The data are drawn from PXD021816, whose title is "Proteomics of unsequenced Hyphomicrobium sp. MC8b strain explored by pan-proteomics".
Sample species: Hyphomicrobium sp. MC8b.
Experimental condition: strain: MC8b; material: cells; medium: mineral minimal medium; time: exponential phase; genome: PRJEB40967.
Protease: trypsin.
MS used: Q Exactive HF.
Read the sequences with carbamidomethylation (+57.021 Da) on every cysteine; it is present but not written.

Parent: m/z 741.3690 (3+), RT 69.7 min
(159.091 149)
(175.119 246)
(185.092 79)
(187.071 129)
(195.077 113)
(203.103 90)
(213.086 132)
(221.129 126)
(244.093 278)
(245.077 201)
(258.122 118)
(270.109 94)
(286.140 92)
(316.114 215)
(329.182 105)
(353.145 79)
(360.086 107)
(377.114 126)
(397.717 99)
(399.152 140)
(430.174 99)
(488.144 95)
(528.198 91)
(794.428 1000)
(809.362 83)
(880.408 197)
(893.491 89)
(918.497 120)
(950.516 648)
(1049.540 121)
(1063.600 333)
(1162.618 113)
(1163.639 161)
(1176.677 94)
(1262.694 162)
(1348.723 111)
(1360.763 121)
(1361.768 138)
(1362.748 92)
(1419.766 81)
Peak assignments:
y1: 175.119
y7: 794.428
y7++: 397.717
y8: 893.491
y9: 950.516
y10: 1063.600
y11: 1176.677
y13: 1348.723
y14: 1419.766
b2-H2O: 213.086
b4-H2O: 399.152
b5-H2O: 528.198
b17-NH3++: 880.408
a2: 203.103
int(AD): 187.071
int(AGD): 244.093
int(DE): 245.077
int(AW): 258.122
int(GDI): 286.140
int(ADE): 316.114
int(WAGD): 430.174
Imm-W: 159.091
Best hit: ETADEAWAGDIIGVPNHGTLR
Conf.: probable, 90%
Formula: C96H148N28O33
Precursor mass error: +4.0 ppm
Source protein: Peptide chain release factor 3 (prfC, A0A1I7NT30)
Neutral mass: 2221.085 Da
Order taken from the database: E1-W7, G9-D10, P15-L20